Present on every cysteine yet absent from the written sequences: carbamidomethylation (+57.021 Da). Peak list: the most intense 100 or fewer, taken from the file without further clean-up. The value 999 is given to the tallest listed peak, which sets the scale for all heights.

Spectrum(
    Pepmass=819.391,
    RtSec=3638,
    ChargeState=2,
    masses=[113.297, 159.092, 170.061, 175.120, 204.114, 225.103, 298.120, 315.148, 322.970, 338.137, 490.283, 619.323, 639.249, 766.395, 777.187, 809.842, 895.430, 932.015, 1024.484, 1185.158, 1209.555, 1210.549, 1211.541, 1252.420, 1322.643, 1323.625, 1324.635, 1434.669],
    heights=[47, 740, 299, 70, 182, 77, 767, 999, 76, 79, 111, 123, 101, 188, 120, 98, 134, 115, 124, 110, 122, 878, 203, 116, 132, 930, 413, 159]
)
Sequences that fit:
1) WQIGEQ(+0.98)EFEALMR, probability 0.99
Modified residues: deamidation on Q6
Monoisotopic mass: 1636.7555 Da
Explained intensity: 75%
From protein: Alpha-adducin (ADD1, P35611)
Position in protein: 370-382
Assignments: b2 at 315.15, y11 at 1323.63, y10 at 1210.55, b2-17 at 298.12, immonium W at 159.09, y11 isotope at 1324.64, y6 at 766.40, y12-17 at 1434.67, y7 at 895.43, y8 at 1024.48, y5 at 619.32, y4 at 490.28, y1 at 175.12

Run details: The analysed material came from Homo sapiens. Proteolysis: trypsin. Fragmentation = HCD.